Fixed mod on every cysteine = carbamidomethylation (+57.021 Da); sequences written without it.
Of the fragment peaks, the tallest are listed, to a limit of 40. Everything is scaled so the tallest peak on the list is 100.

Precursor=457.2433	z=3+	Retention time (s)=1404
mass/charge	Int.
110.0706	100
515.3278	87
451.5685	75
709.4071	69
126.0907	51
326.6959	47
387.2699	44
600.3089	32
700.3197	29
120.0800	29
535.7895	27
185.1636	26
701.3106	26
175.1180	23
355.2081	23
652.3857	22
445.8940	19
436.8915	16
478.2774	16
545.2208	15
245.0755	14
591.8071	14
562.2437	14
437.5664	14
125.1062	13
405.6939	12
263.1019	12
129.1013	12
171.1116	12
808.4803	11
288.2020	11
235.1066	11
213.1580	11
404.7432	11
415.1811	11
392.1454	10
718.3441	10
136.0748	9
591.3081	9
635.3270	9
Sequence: [Acetyl]-KEDFVGHQVLR (0.99)
Modified residues: acetylation on the N-terminus
Precursor error: -5.1 ppm
Bonds covered: 10 of 10
Species: Homo sapiens
Neutral mass: 1368.708 Da
Residues whose order the peaks leave open: none
Peak labels: 110.0706 immonium H; 120.0800 immonium F; 171.1116 b1; 175.1180 y1; 185.1636 internal-VL-CO; 213.1580 internal-VL; 235.1066 internal-DF-CO; 245.0755 internal-ED; 263.1019 internal-DF; 288.2020 y2; 326.6959 y5^2; 355.2081 y6^2; 387.2699 y3; 392.1454 internal-EDF; 404.7432 y7^2; 415.1811 b3; 451.5685 precursor-NH3^3; 478.2774 y8^2; 515.3278 y4; 535.7895 y9^2; 545.2208 b4-NH3; 562.2437 b4; 591.3081 y10-H2O^2; 600.3089 y10^2; 652.3857 y5; 700.3197 b6-H2O; 701.3106 b6-NH3; 709.4071 y6; 718.3441 b6; 808.4803 y7

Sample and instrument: The analysed material came from Homo sapiens. The technique used to fragment the peptides was HCD.